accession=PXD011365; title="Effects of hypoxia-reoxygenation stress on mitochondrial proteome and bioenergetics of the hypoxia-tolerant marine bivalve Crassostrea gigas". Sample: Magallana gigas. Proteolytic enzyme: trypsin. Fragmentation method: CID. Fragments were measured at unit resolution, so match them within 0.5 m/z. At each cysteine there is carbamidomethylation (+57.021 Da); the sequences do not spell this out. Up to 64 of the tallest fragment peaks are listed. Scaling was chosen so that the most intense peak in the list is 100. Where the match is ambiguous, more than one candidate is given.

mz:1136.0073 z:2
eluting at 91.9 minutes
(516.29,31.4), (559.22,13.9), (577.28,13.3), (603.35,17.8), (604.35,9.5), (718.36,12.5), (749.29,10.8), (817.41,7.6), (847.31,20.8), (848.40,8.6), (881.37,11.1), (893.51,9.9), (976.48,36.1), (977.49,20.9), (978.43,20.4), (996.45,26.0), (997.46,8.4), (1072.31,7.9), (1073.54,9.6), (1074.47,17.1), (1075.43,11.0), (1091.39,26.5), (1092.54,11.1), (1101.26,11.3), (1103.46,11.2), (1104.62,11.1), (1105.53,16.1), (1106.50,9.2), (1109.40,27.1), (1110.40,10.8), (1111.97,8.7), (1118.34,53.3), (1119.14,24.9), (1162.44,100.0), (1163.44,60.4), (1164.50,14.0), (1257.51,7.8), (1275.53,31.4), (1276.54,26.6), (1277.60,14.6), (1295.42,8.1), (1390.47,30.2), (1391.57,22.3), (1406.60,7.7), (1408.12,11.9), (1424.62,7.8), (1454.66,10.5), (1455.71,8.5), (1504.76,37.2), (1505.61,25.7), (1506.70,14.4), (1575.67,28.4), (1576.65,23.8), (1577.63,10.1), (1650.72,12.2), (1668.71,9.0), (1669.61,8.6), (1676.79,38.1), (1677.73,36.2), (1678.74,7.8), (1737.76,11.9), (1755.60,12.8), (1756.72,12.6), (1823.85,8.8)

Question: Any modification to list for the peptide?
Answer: No, nothing to report.

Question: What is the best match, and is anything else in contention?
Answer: SGTTTFTANDIGEEEDSPMIR
How sure: confident

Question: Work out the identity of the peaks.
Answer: 516.29: y4 | 577.28: b6-18 | 603.35: y5 | 718.36: y6 | 749.29: b8-18 | 847.31: y7 | 848.40: y7 M+1 | 881.37: b9 | 976.48: y8 | 977.49: y8 M+1 | 996.45: b10 | 997.46: b10 M+1 | 1091.39: b11-18 | 1092.54: b11-18 M+1 | 1105.53: y9 | 1106.50: y9 M+1 | 1109.40: b11 | 1110.40: b11 M+1 | 1162.44: y10 | 1163.44: y10 M+1 | 1257.51: y11-18 | 1275.53: y11 | 1276.54: y11 M+1 | 1295.42: b13 | 1390.47: y12 | 1391.57: y12 M+1 | 1406.60: b14-18 | 1424.62: b14 | 1504.76: y13 | 1505.61: y13 M+1 | 1575.67: y14 | 1576.65: y14 M+1 | 1650.72: b16-18 | 1668.71: b16 | 1669.61: b16 M+1 | 1676.79: y15 | 1677.73: y15 M+1 | 1737.76: b17-18 | 1755.60: b17 | 1756.72: b17 M+1 | 1823.85: y16

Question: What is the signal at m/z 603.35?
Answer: It is y5 at m/z 603.35: the last 5 residues (SPMIR), charge 1+.

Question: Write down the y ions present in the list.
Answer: y4, y5, y6, y7, y8, y9, y10, y11, y12, y13, y14, y15 and y16.